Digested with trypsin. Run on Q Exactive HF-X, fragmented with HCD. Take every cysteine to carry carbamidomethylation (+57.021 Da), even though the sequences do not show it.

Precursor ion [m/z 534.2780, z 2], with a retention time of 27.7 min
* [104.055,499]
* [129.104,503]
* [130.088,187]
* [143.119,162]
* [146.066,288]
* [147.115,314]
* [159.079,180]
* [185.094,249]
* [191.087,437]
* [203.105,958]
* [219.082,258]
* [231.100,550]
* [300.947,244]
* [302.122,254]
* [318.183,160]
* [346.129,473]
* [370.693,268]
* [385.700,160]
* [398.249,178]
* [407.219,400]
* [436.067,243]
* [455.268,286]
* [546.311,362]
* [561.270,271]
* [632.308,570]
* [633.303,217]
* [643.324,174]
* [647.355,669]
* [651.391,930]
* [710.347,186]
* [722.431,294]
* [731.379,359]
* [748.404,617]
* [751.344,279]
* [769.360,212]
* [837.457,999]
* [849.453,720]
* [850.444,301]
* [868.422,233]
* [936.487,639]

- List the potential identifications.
  TEDAPVGPGPK
P(correct): 99%
Other possibilities: -

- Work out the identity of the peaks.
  {"837.457": "y9", "203.105": "a2", "651.391": "y7", "231.100": "b2", "129.104": "y1-H2O", "346.129": "b3", "147.115": "y1", "722.431": "y8", "455.268": "y5", "130.088": "y1-NH3", "398.249": "y4"}